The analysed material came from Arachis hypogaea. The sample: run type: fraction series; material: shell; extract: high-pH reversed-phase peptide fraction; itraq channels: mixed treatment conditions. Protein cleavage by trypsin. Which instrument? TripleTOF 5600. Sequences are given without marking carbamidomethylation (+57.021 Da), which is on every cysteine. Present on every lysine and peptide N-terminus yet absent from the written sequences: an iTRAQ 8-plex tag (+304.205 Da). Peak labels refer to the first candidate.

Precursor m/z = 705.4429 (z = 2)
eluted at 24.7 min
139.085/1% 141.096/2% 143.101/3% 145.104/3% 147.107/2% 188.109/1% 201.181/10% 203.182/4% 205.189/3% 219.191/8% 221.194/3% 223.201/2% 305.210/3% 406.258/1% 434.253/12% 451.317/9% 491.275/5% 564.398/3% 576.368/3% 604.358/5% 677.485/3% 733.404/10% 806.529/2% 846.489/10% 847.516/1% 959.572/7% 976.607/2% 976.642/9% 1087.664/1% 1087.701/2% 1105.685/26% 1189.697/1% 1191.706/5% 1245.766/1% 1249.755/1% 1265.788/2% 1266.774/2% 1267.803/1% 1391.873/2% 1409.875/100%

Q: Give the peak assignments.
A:
m/z 451.317: y1 +K
m/z 564.398: y2 +L
m/z 677.485: y3 +L
m/z 806.529: y4 +E
m/z 976.642: y6 +GL
m/z 434.253: b1 +E
m/z 491.275: b2 +G
m/z 604.358: b3 +L
m/z 733.404: b4 +E
m/z 846.489: b5 +L
m/z 959.572: b6 +L
m/z 406.258: a1
m/z 576.368: a3
m/z 1409.875: p
m/z 305.210: cleaved tag

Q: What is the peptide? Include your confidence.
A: EGLELLK, secure

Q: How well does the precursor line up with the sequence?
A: m/z calculated: 705.4448. Resulting error: -2.7 ppm.

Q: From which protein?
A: phosphopyruvate hydratase (Ahy_B05g074162, A0A444YY24), residues 227 to 233 (other genes whose proteins hold it: 4).

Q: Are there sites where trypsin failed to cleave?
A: Count: 0.